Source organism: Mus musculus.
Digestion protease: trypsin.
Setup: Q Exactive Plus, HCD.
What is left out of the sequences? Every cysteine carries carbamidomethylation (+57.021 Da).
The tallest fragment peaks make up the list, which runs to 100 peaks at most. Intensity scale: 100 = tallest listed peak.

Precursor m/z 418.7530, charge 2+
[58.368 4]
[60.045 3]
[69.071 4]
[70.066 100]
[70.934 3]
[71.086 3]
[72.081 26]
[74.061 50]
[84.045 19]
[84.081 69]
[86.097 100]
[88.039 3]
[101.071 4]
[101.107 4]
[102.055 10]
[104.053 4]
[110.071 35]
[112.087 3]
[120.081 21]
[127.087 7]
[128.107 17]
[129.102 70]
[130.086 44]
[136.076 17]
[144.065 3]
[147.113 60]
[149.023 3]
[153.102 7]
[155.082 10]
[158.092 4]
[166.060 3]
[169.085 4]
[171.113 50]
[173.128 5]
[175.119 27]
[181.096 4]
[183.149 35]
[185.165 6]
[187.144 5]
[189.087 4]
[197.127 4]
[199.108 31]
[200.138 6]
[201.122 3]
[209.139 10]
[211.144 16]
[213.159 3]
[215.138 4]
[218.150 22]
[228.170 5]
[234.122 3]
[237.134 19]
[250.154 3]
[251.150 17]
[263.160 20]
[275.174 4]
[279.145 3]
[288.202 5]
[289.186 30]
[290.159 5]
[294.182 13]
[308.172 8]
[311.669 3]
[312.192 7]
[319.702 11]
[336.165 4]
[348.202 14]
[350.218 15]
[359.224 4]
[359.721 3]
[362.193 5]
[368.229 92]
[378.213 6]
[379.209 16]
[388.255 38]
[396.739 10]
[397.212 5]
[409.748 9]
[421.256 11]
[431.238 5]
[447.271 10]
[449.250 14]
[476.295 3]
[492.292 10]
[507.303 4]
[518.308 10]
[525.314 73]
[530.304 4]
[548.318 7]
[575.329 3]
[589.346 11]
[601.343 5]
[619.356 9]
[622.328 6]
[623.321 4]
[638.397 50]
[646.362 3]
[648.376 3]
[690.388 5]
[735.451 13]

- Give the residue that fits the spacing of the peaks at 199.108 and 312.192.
  Gap 113.084: leucine or isoleucine (L/I), residue mass 113.084.

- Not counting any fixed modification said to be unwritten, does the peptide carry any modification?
  No, none.

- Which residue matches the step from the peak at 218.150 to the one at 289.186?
  The observed gap, 71.036, agrees with the residue mass of alanine (A), 71.037.

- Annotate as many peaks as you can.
  - P immonium, 70.066
- V immonium, 72.081
- a1, 74.061
- K-NH3 immonium, 84.081
- L/I immonium, 86.097
- K immonium, 101.107
- H immonium, 110.071
- y1-H2O, 129.102
- y1-NH3, 130.086
- y1, 147.113
- a2, 171.113
- b2-H2O, 181.096
- internal PL-CO, 183.149
- b2, 199.108
- y2-H2O, 200.138
- y2-NH3, 201.122
- internal HV-CO, 209.139
- internal PL, 211.144
- y2, 218.150
- internal HV, 237.134
- internal LH, 251.150
- y5^2, 263.160
- y3, 289.186
- b3-H2O, 294.182
- internal HVA, 308.172
- b3, 312.192
- y6^2, 319.702
- internal PLH, 348.202
- internal LHV, 350.218
- y7^2, 368.229
- internal HVAA, 379.209
- y4, 388.255
- precursor-H2O^2, 409.748
- a4, 421.256
- b4-H2O, 431.238
- internal PLHV, 447.271
- b4, 449.250
- internal PLHVA, 518.308
- y5, 525.314
- b5-H2O, 530.304
- b5, 548.318
- internal PLHVAA, 589.346
- b6-H2O, 601.343
- b6, 619.356
- y6, 638.397
- b7, 690.388
- y7, 735.451

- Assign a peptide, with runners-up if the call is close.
  TPLHVAAK, near certain, 99%

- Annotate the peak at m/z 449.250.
  The peak at m/z 449.250 is the ion b4, which here means the first 4 residues (TPLH), charge 1+.

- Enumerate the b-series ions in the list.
  b2, b3, b4, b5, b6 and b7.

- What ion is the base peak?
  The annotation at m/z 86.097 is L/I immonium, which stands for the immonium ion of leucine or isoleucine.

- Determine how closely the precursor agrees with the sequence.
  Against the calculated m/z of 418.7531, the error is -0.2 ppm.